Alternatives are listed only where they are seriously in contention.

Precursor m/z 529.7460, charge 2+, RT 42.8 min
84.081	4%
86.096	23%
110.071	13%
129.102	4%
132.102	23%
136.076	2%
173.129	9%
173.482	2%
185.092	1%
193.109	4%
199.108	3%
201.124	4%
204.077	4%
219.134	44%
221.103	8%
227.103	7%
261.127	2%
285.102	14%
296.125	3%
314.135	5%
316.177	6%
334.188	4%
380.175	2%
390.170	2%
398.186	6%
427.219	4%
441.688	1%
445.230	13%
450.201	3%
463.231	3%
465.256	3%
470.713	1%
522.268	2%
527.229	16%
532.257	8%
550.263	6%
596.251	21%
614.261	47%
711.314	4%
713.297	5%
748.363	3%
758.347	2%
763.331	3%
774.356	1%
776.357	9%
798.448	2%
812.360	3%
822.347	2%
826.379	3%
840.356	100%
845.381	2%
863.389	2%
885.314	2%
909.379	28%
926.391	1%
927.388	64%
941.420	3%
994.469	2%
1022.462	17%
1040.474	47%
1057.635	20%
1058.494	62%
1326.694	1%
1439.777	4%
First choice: HM(ox)LESPESL
Confidence: near certain
Modifications: oxidation on M2; Calculated mass: 1057.4750 Da; Precursor error: +2.3 ppm; Intensity explained: 69%; Backbone bonds with an ion: 7 of 8; Order not fixed by the main ion series: H1-M2
Peak identities: 132.102: y1; 219.134: y2; 445.230: y4; 532.257: y5; 285.102: b2; 398.186: b3; 527.229: b4; 614.261: b5; 711.314: b6; 840.356: b7; 927.388: b8; 201.124: y2-H2O; 427.219: y4-H2O; 221.103: b2-CH4SO; 334.188: b3-CH4SO; 380.175: b3-H2O; 463.231: b4-CH4SO; 550.263: b5-CH4SO; 596.251: b5-H2O; 776.357: b7-CH4SO; 822.347: b7-H2O; 863.389: b8-CH4SO; 909.379: b8-H2O; 812.360: a7; 185.092: int. SP; 199.108: int. PE-CO; 227.103: int. PE; 261.127: int. M(ox)L; 296.125: int. ESP-H2O; 314.135: int. ESP; 390.170: int. M(ox)LE; 86.096: immonium L/I; 110.071: immonium H

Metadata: Sample origin: Homo sapiens. Recorded for this sample: run type: fraction series; strain: SK-N-MC expressing HLA-A*02:01; material: cells; health: Ewing sarcoma; treatment: untreated; extract: HLA class I peptides (bb7.2 immunoprecipitation); fraction: 8. Digestion: none; peptides measured without protease treatment. Mass spectrometer used: Orbitrap Fusion.